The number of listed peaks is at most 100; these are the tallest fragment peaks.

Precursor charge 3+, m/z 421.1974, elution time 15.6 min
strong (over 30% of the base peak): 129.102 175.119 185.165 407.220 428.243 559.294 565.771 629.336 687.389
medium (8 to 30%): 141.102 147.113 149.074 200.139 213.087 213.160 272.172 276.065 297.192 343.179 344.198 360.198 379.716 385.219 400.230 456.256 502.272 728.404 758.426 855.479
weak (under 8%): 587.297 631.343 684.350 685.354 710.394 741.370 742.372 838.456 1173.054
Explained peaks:
- 559.294: y6
- 428.243: y9^2+
- 565.771: y11^2+
- 687.389: y7
- 175.119: y1
- 344.198: y7^2+
- 276.065: internal C(+57.02)D
- 855.479: y9
- 758.426: y8
- 502.272: y5
- 360.198: y3
- 297.192: internal PAK
- 379.716: y8^2+
- 200.139: internal AK
- 213.087: internal DP
- 838.456: y9-NH3
Potential peptides:
* MC(+57.02)DPAKGAAGQR [high]
Modified residues: carbamidomethylation on C2
Elemental formula: C49H84N18O17S2
Calculated mass: 1260.5703 Da
Error: +0.0 ppm
Explained intensity: 49%
Cleavages seen: 8 of 11
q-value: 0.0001
Source protein: Proteasome adapter and scaffold protein ECM29 (ECPAS, Q5VYK3)
Protein positions: 1238-1249
Order taken from the database: C2-D3, G10-Q11

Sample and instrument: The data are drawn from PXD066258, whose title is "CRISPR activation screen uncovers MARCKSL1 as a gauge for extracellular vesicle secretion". Sample species: Homo sapiens. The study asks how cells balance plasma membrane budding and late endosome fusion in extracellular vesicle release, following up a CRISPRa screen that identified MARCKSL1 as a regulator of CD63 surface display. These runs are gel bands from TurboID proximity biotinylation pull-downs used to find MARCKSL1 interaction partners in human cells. Digested with trypsin. MS2 fragmentation method: HCD.